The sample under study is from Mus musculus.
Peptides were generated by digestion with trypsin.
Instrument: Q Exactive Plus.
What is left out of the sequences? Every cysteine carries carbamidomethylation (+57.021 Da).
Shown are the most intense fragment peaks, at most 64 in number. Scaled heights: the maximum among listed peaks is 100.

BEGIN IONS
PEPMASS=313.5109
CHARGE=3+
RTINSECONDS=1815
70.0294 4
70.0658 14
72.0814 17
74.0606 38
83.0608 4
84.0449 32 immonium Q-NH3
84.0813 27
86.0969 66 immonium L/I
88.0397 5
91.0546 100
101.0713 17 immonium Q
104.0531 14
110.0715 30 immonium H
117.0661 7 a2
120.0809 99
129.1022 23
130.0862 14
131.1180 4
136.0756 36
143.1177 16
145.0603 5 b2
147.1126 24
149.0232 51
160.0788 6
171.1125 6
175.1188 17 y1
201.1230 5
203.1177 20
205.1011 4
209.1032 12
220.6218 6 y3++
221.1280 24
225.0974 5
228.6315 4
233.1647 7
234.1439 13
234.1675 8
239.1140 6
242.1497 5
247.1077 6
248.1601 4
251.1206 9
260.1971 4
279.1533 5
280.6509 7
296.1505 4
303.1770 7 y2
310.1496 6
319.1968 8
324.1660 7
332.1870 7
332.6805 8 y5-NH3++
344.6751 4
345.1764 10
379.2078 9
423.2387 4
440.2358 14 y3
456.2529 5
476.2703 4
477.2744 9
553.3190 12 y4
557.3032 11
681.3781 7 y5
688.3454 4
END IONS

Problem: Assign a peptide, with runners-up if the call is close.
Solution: SGLQIHQR [0.99]

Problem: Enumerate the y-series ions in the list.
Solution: y1, y2, y3, y4 and y5.

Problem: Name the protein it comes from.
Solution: Zinc finger protein 111 (Zfp111, Q9R164), residues 530 to 537.